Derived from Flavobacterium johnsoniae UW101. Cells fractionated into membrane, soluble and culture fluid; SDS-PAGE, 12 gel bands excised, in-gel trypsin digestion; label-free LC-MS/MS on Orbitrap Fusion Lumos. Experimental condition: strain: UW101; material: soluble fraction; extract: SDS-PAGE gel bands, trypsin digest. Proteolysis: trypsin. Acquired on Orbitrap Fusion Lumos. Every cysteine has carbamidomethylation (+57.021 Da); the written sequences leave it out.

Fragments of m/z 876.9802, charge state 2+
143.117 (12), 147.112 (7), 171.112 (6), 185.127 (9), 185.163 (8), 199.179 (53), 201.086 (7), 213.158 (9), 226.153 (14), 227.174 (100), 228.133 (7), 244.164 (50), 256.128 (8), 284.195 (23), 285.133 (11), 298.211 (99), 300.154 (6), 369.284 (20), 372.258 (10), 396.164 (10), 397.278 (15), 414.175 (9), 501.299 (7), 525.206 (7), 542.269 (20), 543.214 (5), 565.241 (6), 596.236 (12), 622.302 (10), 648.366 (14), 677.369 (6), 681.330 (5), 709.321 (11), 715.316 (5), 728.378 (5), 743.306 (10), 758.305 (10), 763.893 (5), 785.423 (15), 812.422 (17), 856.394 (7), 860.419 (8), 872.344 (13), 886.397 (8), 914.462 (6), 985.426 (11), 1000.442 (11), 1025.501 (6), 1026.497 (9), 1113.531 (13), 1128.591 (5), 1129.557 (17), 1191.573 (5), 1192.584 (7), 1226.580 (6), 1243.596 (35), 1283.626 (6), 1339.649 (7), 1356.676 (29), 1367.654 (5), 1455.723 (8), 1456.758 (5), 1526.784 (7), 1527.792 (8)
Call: LLAVINSQEHFEKPK (almost certain, 99%)
Mods: none
Chemical formula: C80H129N21O23
Calculated monoisotopic mass: 1751.9570 Da
Backbone bonds with an ion: 12 of 14
Measured neutral mass: 1751.946 Da
Fragment ions:
143.117 12 int AV-CO
147.112 7 y1
171.112 6 int AV
185.127 9 int LA
185.163 8 int VI-CO
199.179 53 a2
201.086 7 ?
213.158 9 int VI
226.153 14 y2-H2O
227.174 100 b2
228.133 7 int IN
244.164 50 y2
256.128 8 ?
284.195 23 int LAV
285.133 11 int HF
298.211 99 b3
300.154 6 ?
369.284 20 a4
372.258 10 y3
396.164 10 int EHF-H2O
397.278 15 b4
414.175 9 int EHF
501.299 7 y4
525.206 7 ?
542.269 20 int HFEK
543.214 5 int EHFE
565.241 6 ?
596.236 12 ?
622.302 10 y10++
648.366 14 y5
677.369 6 ?
681.330 5 ?
709.321 11 ?
715.316 5 ?
728.378 5 y12++
743.306 10 ?
758.305 10 ?
763.893 5 y13++
785.423 15 y6
812.422 17 ?
856.394 7 ?
860.419 8 ?
872.344 13 ?
886.397 8 ?
914.462 6 y7
985.426 11 ?
1000.442 11 ?
1025.501 6 y8-NH3
1026.497 9 ?
1113.531 13 ?
1128.591 5 ?
1129.557 17 y9
1191.573 5 ?
1192.584 7 ?
1226.580 6 y10-NH3
1243.596 35 y10
1283.626 6 ?
1339.649 7 y11-NH3
1356.676 29 y11
1367.654 5 ?
1455.723 8 ?
1456.758 5 ?
1526.784 7 y13
1527.792 8 y13 13C